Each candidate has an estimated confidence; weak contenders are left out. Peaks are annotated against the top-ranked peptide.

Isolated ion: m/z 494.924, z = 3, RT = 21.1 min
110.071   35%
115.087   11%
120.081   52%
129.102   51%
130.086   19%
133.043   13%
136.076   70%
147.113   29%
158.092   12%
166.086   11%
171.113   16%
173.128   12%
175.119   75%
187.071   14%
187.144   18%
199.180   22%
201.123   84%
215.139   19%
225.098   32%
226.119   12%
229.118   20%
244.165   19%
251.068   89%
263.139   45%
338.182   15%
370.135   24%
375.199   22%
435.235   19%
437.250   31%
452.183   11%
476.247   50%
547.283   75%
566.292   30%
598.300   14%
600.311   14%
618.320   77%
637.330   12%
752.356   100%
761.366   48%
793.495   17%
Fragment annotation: {"175.119": "y1", "375.199": "y3", "476.247": "y4", "547.283": "y5", "618.320": "y6", "225.098": "b2", "338.182": "b3", "437.250": "b4", "566.292": "b5", "637.330": "b6", "752.356": "b7", "158.092": "y1-NH3", "600.311": "y6-H2O", "173.128": "internal SL-CO", "187.071": "internal AD", "201.123": "internal SL", "229.118": "internal VE", "110.071": "Imm-H"}
Best candidate: HSLVEADIAATAER
Confidence: confident
Modifications: none
Share of listed intensity explained: 53%
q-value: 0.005
Measured neutral mass: 1481.750 Da
Residues whose order the peaks leave open: H1-S2, A12-E13

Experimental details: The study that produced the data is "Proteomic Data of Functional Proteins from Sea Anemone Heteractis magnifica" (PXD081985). Conditions of this sample: organism: Heteractis magnifica; material: tentacle tissue. The proteins underwent trypsin digestion. Mass spectrometer Q Exactive, fragmentation HCD.